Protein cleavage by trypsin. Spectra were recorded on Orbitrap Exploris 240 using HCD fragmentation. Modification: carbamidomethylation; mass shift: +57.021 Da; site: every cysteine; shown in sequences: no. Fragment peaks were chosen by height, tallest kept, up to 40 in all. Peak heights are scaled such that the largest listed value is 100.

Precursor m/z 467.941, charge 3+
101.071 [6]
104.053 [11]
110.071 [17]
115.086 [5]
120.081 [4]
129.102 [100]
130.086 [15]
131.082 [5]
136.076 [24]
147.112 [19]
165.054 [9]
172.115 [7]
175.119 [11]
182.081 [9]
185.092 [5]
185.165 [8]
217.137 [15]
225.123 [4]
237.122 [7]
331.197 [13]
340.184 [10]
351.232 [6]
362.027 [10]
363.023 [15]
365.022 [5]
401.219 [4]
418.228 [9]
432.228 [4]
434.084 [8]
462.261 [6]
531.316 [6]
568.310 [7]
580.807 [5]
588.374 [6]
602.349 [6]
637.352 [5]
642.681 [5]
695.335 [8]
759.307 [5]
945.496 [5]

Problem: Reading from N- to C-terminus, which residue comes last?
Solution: Lysine (K)

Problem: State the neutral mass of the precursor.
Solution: The value is 1400.801 Da, the product of (m/z − 1.00728) and 3.

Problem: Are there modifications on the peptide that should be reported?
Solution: No modifications to list.

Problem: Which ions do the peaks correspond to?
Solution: {"y1-18": 129.10, "y1-17": 130.09, "y1": 147.11, "y3": 331.20, "y4": 418.23, "precursor-17^3+": 462.26, "y5": 531.32, "y6": 602.35, "y14^2+": 637.35, "y11": 945.50}

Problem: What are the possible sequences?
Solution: KVTKAGGSAALSPSK [0.99]